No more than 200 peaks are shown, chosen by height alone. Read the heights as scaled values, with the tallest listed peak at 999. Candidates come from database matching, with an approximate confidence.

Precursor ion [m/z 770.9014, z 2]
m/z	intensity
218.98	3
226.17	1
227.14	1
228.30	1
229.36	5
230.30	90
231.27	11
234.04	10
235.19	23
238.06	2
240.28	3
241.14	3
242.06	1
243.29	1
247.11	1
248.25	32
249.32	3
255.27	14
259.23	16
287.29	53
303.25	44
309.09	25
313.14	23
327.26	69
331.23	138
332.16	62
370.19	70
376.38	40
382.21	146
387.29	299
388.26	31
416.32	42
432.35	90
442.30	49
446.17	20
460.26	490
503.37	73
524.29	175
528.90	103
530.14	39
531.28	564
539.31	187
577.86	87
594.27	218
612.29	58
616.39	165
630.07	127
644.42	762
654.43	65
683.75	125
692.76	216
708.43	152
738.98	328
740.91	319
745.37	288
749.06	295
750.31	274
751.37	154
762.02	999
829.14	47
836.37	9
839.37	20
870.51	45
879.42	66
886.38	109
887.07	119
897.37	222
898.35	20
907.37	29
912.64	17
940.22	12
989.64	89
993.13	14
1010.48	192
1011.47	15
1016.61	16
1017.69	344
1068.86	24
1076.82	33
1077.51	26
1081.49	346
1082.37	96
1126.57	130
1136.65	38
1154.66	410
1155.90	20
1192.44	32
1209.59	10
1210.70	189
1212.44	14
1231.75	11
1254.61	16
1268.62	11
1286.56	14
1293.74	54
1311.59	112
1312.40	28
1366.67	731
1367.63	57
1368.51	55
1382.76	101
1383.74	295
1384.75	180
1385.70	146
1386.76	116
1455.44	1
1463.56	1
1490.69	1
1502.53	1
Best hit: (+229.16)-TEALEPFHPDR 0.99
Precursor error: -0.1 ppm
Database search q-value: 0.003
Species: Escherichia coli
Residues whose order the peaks leave open: E5-P6, P9-D10
Matched peaks: a1 (303.25), y5-H2O²⁺ (327.26), b1 (331.23), y3-NH3 (370.19), y3 (387.29), y3 isotope (388.26), a2 (432.35), b2-H2O (442.30), b2 (460.26), a3 (503.37), y4 (524.29), b3 (531.28), b8²⁺ (577.86), a4 (616.39), b4 (644.42), y5-NH3 (654.43), p-H2O²⁺ (762.02), b6 (870.51), y7-H2O (879.42), y7 (897.37), y7 isotope (898.35), y8 (1010.48), y8 isotope (1011.47), b7 (1017.69), y9 (1081.49), y9 isotope (1082.37), b8-H2O (1136.65), b8 (1154.66), y10 (1210.70), b10 (1366.67), b10 isotope (1367.63)

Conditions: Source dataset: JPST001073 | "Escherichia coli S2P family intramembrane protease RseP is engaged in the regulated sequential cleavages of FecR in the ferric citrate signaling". Sample from Escherichia coli. Conditions of this sample: strain: K-12 ΔrseA ΔrseP (KK377); material: cells; extract: membrane fraction; medium: L broth with 0.4% glucose, 1 mM IPTG, 1 mM cAMP; time: mid-log phase; method: TMT 6-plex, SPS-MS3, Orbitrap Fusion Lumos, CID ion trap MS2; tmt channels: RseP wild type and RseP(E23Q) mutant, 3 replicates each. Enzyme used for proteolysis: trypsin. Fragment masses are of low resolution, good to about 0.5 m/z.